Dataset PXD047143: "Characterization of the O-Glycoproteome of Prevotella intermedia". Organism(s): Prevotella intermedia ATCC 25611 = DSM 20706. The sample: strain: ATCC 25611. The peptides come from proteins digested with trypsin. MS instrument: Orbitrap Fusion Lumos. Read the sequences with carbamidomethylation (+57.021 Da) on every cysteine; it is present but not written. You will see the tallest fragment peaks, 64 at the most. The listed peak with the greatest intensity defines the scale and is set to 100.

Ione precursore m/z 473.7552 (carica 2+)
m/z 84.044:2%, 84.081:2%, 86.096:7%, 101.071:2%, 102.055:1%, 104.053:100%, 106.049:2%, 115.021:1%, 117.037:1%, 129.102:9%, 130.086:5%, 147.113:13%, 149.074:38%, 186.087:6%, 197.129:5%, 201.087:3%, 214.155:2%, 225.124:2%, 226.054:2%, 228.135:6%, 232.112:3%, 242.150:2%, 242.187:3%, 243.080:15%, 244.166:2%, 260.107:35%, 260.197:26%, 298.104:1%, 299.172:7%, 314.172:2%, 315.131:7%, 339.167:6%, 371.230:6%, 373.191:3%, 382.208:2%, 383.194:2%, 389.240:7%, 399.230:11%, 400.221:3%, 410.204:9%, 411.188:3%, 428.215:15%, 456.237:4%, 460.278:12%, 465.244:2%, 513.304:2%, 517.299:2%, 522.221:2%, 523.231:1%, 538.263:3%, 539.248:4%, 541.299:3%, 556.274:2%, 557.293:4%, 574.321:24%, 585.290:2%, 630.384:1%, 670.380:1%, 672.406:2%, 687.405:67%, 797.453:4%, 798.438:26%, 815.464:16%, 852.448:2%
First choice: MQLNAELK
Confidence: 0.99
Alternatives: n/a
PTMs: none
Formula: C40H71N11O13S
Error: +0.5 ppm
Share of listed intensity explained: 81%
Bonds covered: 7 of 7
Fragment assignments:
- 104.053: imm. M
- 687.405: y6+
- 260.107: b2+
- 798.438: y7-NH3+
- 260.197: y2+
- 574.321: y5+
- 815.464: y7+
- 243.080: b2-NH3+
- 428.215: int LNAE
- 147.113: y1+
- 460.278: y4+
- 399.230: y7-H2O++
- 129.102: y1-H2O+
- 315.131: int NAE
- 86.096: imm. L/I
- 299.172: int LNA
- 389.240: y3+
- 371.230: y3-H2O+
- 186.087: int NA
- 228.135: int LN
- 130.086: y1-NH3+
- 557.293: y5-NH3+
- 797.453: y7-H2O+
- 242.187: y2-H2O+
- 232.112: a2+
- 373.191: b3+
- 201.087: int AE
- 101.071: imm. Q
- 84.081: imm. K-NH3
- 314.172: int AEL
- 214.155: int QL-CO
- 242.150: int QL
- 84.044: imm. E-H2O
- 465.244: prec-NH3++
- 670.380: y6-NH3+
- 102.055: imm. E